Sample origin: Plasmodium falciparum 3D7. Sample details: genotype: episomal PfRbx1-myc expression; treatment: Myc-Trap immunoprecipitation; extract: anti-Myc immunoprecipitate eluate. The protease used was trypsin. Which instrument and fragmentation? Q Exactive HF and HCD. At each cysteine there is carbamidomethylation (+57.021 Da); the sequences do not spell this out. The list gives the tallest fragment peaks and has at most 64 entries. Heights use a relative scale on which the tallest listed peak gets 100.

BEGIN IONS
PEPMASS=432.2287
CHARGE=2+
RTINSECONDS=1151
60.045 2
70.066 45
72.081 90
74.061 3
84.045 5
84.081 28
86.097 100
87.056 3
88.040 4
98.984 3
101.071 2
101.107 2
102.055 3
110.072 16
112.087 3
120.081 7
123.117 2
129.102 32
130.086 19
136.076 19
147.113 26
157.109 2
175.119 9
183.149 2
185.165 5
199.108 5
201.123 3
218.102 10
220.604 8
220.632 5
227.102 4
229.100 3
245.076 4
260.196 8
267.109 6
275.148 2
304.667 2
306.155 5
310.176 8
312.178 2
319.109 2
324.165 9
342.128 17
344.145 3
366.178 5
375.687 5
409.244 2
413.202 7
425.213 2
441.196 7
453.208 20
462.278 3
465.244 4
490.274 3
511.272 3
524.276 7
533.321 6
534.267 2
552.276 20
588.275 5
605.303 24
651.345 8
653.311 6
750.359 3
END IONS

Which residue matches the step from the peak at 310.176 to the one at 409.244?
A residue mass of 99.068, that of valine (V), matches the observed gap of 99.068.

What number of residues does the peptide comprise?
Length: 7 residues.

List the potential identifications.
LPEDVYK
Match confidence: 0.99

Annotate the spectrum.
[(147.113, "y1 +K"), (310.176, "y2 +Y"), (409.244, "y3 +V"), (524.276, "y4 +D"), (653.311, "y5 +E"), (750.359, "y6 +P"), (375.687, "y6^2"), (129.102, "y1-H2O"), (130.086, "y1-NH3"), (183.149, "a2"), (199.108, "int PE-CO"), (227.102, "int PE"), (245.076, "int ED"), (342.128, "int PED"), (344.145, "int EDV"), (441.196, "int PEDV"), (70.066, "imm. P"), (72.081, "imm. V"), (84.045, "imm. E-H2O"), (84.081, "imm. K-NH3"), (86.097, "imm. L/I"), (88.040, "imm. D"), (101.107, "imm. K"), (102.055, "imm. E"), (136.076, "imm. Y")]